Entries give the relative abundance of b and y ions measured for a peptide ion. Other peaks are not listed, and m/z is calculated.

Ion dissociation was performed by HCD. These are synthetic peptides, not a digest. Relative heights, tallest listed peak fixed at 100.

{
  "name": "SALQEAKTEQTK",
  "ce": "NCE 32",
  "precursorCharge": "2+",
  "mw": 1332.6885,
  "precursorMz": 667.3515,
  "Mz": [147.11, 159.08, 248.16, 272.16, 376.22, 400.22, 467.75, 505.26, 529.26, 531.77, 588.32, 600.30, 606.31, 623.84, 734.40, 805.44, 829.44, 934.48, 958.48, 1062.54, 1086.54, 1175.63, 1187.59],
  "h": [38.45, 38.45, 46.14, 42.31, 15.38, 15.38, 3.85, 15.38, 19.23, 30.76, 100.00, 11.54, 42.31, 19.23, 34.62, 69.24, 11.54, 84.62, 15.38, 46.14, 15.38, 15.38, 7.69],
  "ion": ["y1", "b2", "y2", "b3", "y3", "b4", "y8++", "y4", "b5", "y9++", "y10++", "b6", "y5", "y11++", "y6", "y7", "b8", "y8", "b9", "y9", "b10", "y10", "b11"]
}

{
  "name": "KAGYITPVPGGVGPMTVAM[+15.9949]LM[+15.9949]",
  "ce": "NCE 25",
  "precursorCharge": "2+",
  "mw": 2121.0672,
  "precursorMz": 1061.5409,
  "Mz": [166.05, 200.14, 279.14, 420.22, 426.17, 497.21, 533.31, 596.28, 634.36, 697.33, 713.38, 731.41, 763.91, 813.44, 830.48, 848.96, 922.48, 925.42, 927.53, 979.02, 982.44, 984.55, 1041.57, 1081.51, 1138.53, 1140.64, 1195.55, 1197.66, 1292.60, 1425.76, 1488.73],
  "h": [6.00, 1.00, 36.01, 3.00, 24.00, 32.01, 18.01, 8.00, 36.01, 7.00, 6.00, 1.00, 4.00, 6.00, 100.00, 18.01, 31.01, 6.00, 2.00, 25.00, 20.00, 3.00, 4.00, 2.00, 2.00, 22.00, 2.00, 6.00, 40.99, 3.00, 3.00],
  "ion": ["y1", "b2", "y2", "b4", "y3", "y4", "b5", "y5", "b6", "y6", "b15++", "b7", "b16++", "b17++", "b8", "b18++", "b19++", "y8", "b9", "b20++", "y9", "b10", "b11", "y10", "y11", "b12", "y12", "b13", "y13", "b15", "y15"]
}

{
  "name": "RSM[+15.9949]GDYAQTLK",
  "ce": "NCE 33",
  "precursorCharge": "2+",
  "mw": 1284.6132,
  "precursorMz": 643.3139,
  "Mz": [147.11, 260.20, 282.12, 361.24, 363.65, 399.17, 463.20, 489.30, 513.72, 563.22, 723.40, 726.29, 797.32, 895.45, 925.38, 1026.43, 1139.52],
  "h": [89.01, 54.00, 4.00, 48.00, 11.00, 30.00, 10.00, 8.00, 28.00, 50.98, 23.00, 68.99, 100.00, 6.00, 75.00, 62.01, 26.00],
  "ion": ["y1", "y2", "b5++", "y3", "b6++", "b7++", "b8++", "y4", "b9++", "b5", "y6", "b6", "b7", "y8", "b8", "b9", "b10"]
}

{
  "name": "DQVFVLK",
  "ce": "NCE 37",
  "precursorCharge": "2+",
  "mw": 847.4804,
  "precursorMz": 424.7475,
  "Mz": [147.11, 244.09, 253.67, 260.20, 343.16, 359.27, 490.23, 506.33, 605.40],
  "h": [75.54, 67.77, 1.11, 100.00, 10.00, 27.78, 1.11, 33.33, 14.44],
  "ion": ["y1", "b2", "y4++", "y2", "b3", "y3", "b4", "y4", "y5"]
}

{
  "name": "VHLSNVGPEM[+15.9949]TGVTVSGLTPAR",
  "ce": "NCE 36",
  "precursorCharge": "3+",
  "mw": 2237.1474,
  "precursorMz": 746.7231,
  "Mz": [175.12, 237.13, 343.21, 350.22, 402.72, 437.25, 444.26, 551.29, 557.34, 614.36, 619.80, 650.36, 701.39, 707.38, 800.46, 901.51, 933.48, 1000.58, 1057.60, 1080.51, 1158.65, 1238.58],
  "h": [20.00, 33.01, 22.00, 20.00, 3.00, 5.00, 15.00, 18.01, 8.00, 45.00, 3.00, 28.00, 100.00, 31.01, 36.01, 73.00, 14.00, 11.00, 18.01, 4.00, 11.00, 3.00],
  "ion": ["y1", "b2", "y3", "b3", "b8++", "b4", "y4", "b5", "y5", "y6", "b12++", "b6", "y7", "b7", "y8", "y9", "b9", "y10", "y11", "b10", "y12", "b12"]
}

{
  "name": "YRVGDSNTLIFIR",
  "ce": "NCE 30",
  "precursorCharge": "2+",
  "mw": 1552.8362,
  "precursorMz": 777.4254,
  "Mz": [175.12, 288.20, 320.17, 435.27, 503.75, 548.36, 591.29, 893.41, 963.56, 1006.50, 1119.58, 1135.61, 1234.68, 1266.65, 1379.73],
  "h": [62.99, 6.00, 14.00, 9.00, 6.00, 10.00, 95.02, 8.00, 100.00, 17.00, 22.00, 18.99, 34.01, 9.00, 20.00],
  "ion": ["y1", "y2", "b2", "y3", "b9++", "y4", "b5", "b8", "y8", "b9", "b10", "y10", "y11", "b11", "b12"]
}

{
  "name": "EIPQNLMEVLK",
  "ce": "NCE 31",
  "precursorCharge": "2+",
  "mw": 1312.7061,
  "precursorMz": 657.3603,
  "Mz": [147.11, 243.13, 260.20, 359.27, 488.31, 536.30, 619.35, 732.43, 846.48, 974.53, 1071.59],
  "h": [6.00, 4.00, 4.00, 3.00, 2.00, 100.00, 4.00, 4.00, 20.00, 7.00, 25.00],
  "ion": ["y1", "b2", "y2", "y3", "y4", "y9++", "y5", "y6", "y7", "y8", "y9"]
}

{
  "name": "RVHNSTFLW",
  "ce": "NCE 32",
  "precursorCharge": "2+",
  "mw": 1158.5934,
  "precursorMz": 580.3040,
  "Mz": [205.10, 254.14, 256.18, 297.66, 318.18, 348.18, 393.24, 421.72, 478.26, 507.28, 594.31, 695.36, 842.43, 955.51],
  "h": [62.01, 9.00, 3.00, 18.01, 27.00, 42.99, 10.00, 22.00, 5.00, 7.00, 7.00, 46.00, 100.00, 52.98],
  "ion": ["y1", "b4++", "b2", "b5++", "y2", "b6++", "b3", "b7++", "b8++", "b4", "b5", "b6", "b7", "b8"]
}

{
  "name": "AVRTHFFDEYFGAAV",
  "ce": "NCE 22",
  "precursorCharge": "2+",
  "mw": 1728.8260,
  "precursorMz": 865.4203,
  "Mz": [189.12, 260.16, 317.18, 327.21, 464.25, 487.75, 552.27, 565.32, 627.31, 633.80, 707.33, 712.39, 735.84, 756.36, 771.36, 806.88, 859.46, 974.48, 1018.45, 1103.53, 1165.52, 1266.59, 1403.63, 1413.66, 1470.68, 1541.72],
  "h": [5.00, 1.00, 3.00, 1.00, 7.00, 2.00, 5.00, 5.00, 3.00, 18.01, 18.99, 5.00, 42.99, 2.00, 100.00, 97.02, 5.00, 6.00, 2.00, 4.00, 2.00, 9.00, 1.00, 5.00, 1.00, 2.00],
  "ion": ["y2", "y3", "y4", "b3", "y5", "b8++", "b9++", "b5", "y6", "b10++", "b11++", "b6", "b12++", "y7", "b13++", "b14++", "b7", "b8", "y9", "b9", "y10", "b10", "y12", "b11", "b12", "b13"]
}

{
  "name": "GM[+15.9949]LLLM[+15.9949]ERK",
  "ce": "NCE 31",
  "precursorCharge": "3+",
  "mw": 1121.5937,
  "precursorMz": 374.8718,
  "Mz": [147.11, 152.11, 205.06, 290.15, 303.21, 318.15, 346.69, 403.23, 432.26, 459.78, 579.29, 692.38, 805.46],
  "h": [21.25, 28.76, 43.75, 15.00, 27.49, 8.75, 77.49, 62.50, 51.27, 23.75, 71.24, 100.00, 25.00],
  "ion": ["y1", "y2++", "b2", "y4++", "y2", "b3", "y5++", "y6++", "y3", "y7++", "y4", "y5", "y6"]
}

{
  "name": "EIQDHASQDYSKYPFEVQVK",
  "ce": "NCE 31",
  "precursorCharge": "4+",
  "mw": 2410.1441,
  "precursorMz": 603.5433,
  "Mz": [147.11, 237.16, 243.13, 246.18, 374.24, 423.74, 473.31, 505.27, 544.28, 569.32, 602.35, 612.83, 623.28, 642.65, 680.99, 694.37, 723.68, 749.42, 751.88, 761.37, 781.35, 815.91, 846.47, 859.43, 894.94, 963.47, 1009.54, 1024.43, 1137.63, 1224.66],
  "h": [15.00, 1.00, 6.00, 14.00, 12.00, 28.00, 26.00, 13.00, 1.00, 7.00, 31.01, 13.00, 2.00, 4.00, 6.00, 15.00, 6.00, 16.00, 24.00, 2.00, 3.00, 3.00, 100.00, 6.00, 5.00, 3.00, 34.01, 2.00, 3.00, 2.00],
  "ion": ["y1", "y4++", "b2", "y2", "y3", "y7++", "y4", "y8++", "y13+++", "y9++", "y5", "y10++", "b5", "y16+++", "y17+++", "y11++", "y18+++", "y6", "y12++", "y19+++", "b7", "y13++", "y7", "y14++", "y15++", "y16++", "y8", "b9", "y9", "y10"]
}